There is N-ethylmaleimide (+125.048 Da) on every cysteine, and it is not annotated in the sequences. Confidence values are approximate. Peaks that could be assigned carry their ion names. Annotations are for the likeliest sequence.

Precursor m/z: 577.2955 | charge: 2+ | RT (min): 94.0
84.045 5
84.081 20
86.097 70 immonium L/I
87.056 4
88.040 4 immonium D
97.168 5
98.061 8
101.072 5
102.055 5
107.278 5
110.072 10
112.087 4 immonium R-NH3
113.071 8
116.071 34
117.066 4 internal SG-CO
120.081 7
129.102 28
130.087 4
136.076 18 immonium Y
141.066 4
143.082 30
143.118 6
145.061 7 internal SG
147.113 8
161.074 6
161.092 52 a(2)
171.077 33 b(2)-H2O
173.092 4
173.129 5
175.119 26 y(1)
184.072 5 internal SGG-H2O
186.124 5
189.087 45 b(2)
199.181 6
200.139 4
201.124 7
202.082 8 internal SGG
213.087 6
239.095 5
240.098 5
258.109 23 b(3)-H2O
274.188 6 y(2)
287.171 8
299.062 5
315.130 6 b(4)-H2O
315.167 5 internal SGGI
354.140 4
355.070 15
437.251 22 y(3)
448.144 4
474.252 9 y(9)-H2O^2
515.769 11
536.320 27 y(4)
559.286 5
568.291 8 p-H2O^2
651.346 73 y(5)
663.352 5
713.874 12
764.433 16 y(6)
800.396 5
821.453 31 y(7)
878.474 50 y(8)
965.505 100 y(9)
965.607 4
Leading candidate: STSGGIDVYVR (near certain)
PTMs: none | Molecular formula: C49H80N14O18 | Error: -0.9 ppm | Share of listed intensity explained: 67% | Bonds covered: 9 of 10 | Protein: Tyrosine-protein kinase hopscotch (hop, Q24592) | Precursor neutral mass: 1152.576 Da | Order not shown by the fragments: S1-T2

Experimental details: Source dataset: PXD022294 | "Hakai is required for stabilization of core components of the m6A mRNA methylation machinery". Source organism: Drosophila melanogaster. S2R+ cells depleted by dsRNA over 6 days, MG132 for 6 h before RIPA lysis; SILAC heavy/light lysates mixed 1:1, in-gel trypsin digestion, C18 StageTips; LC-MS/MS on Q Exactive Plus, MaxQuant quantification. Experimental condition: strain: S2R+; material: cells; genotype: control knockdown (lacZ dsRNA). The digestion used trypsin. Instrument = Q Exactive Plus; fragmentation = HCD.